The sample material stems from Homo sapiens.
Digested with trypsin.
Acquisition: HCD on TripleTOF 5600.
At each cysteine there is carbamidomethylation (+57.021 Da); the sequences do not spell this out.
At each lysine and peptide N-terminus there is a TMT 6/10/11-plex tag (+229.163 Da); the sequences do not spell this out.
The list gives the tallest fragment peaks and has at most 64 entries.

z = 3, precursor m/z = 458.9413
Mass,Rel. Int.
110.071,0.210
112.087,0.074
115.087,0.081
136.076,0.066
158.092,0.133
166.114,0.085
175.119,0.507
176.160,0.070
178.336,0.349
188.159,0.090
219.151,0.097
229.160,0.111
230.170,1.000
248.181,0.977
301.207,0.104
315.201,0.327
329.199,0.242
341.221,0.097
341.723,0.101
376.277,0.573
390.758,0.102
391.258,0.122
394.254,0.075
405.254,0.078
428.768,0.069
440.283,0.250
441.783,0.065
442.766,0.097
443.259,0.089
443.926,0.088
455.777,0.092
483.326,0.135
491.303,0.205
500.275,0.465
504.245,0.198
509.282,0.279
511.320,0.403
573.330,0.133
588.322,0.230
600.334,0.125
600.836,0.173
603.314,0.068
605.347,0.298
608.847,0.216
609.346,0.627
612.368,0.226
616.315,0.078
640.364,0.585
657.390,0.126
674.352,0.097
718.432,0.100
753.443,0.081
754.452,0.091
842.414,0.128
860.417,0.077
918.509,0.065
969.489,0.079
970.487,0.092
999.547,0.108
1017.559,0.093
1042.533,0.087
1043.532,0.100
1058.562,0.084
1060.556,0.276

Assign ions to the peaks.
| m/z | ion |
|---|---|
| 376.277 | y1 +K |
| 491.303 | y2 +D |
| 605.347 | y3 +N |
| 718.432 | y4 +L |
| 918.509 | y6 +AE |
| 301.207 | b1 +A |
| 229.160 | b2(2+) +R |
| 657.390 | b4 +AE |
| 329.199 | b4(2+) |
| 442.766 | b6(2+) +LN |
| 999.547 | b7 +D |
| 500.275 | b7(2+) |
| 588.322 | y3-NH3 |
| 440.283 | b2-NH3 |
| 511.320 | b3-NH3 |
| 640.364 | b4-NH3 |
| 753.443 | b5-NH3 |
| 112.087 | R-NH3 immonium |
| 230.170 | cleaved tag |

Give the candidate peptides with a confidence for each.
ARAELNDK, probability 99%

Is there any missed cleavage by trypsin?
Yes, 1: after R2.

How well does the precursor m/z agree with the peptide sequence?
That is an error of -0.9 ppm, since the calculated m/z is 458.9417.